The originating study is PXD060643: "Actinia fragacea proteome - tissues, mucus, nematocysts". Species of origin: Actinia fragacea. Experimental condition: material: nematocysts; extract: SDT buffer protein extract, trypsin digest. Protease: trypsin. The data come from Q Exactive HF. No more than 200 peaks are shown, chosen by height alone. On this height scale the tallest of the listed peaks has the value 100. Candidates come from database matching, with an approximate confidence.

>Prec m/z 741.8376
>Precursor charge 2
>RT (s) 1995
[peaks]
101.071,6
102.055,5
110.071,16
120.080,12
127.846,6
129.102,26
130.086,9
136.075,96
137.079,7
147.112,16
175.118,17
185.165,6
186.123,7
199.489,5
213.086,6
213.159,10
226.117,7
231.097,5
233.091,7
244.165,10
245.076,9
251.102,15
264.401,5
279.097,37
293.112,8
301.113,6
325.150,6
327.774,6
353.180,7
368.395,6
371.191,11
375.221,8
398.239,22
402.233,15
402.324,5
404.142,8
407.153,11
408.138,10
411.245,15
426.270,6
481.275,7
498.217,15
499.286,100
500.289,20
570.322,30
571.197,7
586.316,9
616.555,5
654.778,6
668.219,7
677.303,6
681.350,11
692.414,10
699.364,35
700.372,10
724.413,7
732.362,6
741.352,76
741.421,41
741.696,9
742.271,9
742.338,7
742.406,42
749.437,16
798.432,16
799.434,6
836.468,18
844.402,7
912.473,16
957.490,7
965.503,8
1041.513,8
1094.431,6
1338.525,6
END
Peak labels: 102.055 -> imm E | 129.102 -> y1-H2O | 130.086 -> y1-NH3 | 136.075 -> imm Y | 137.079 -> imm Y 13C | 147.112 -> y1 | 251.102 -> a2 | 279.097 -> b2 | 293.112 -> int YE | 353.180 -> int PPAS | 402.233 -> y4 | 407.153 -> int YEN | 408.138 -> int DYE | 481.275 -> y5-H2O | 499.286 -> y5 | 500.289 -> y5 13C | 570.322 -> y6 | 571.197 -> b4 | 668.219 -> b5-NH3 | 681.350 -> y7-H2O | 699.364 -> y7 | 700.372 -> y7 13C | 798.432 -> y8 | 799.434 -> y8 13C | 912.473 -> y9 | 1041.513 -> y10
Leading candidate: YDYENVEAPPASK
Confidence: 99%
Chemical formula: C66H95N15O24
Monoisotopic mass: 1481.6674 Da
Matched intensity: 49%
Backbone bonds with an ion: 9 of 12
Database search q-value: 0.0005
Source protein: phosphoglucomutase (alpha-D-glucose-1,6-bisphosphate-dependent) (LOC116307973, A0A6P8J8R7)
Protein positions: 428-440
Order not shown by the fragments: Y1-D2, P10-S12